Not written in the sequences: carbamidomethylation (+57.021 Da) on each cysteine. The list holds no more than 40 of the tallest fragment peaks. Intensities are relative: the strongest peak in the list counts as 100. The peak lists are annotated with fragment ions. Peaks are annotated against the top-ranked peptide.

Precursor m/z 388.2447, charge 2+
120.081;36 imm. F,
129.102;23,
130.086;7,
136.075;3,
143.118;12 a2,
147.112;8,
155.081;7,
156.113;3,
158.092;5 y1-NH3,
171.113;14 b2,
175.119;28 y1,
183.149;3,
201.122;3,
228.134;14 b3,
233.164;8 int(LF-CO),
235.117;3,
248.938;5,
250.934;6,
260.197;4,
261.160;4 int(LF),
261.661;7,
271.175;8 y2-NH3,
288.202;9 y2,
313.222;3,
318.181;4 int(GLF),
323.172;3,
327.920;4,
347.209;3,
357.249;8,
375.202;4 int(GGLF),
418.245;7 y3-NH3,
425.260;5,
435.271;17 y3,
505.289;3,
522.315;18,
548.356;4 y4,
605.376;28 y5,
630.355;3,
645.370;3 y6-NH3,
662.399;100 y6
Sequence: LGGLFLR
Certainty: 90%
Close rivals: IGGLFIR, 5%
Modified residues: none | Bonds covered: 6 of 6 | Measured neutral mass: 774.475 Da

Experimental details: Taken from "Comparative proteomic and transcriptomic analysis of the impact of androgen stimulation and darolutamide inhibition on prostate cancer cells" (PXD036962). Sampled organism(s): Homo sapiens. Enzymatic digestion was performed using trypsin. Fragmentation: HCD; instrument: Q Exactive Plus.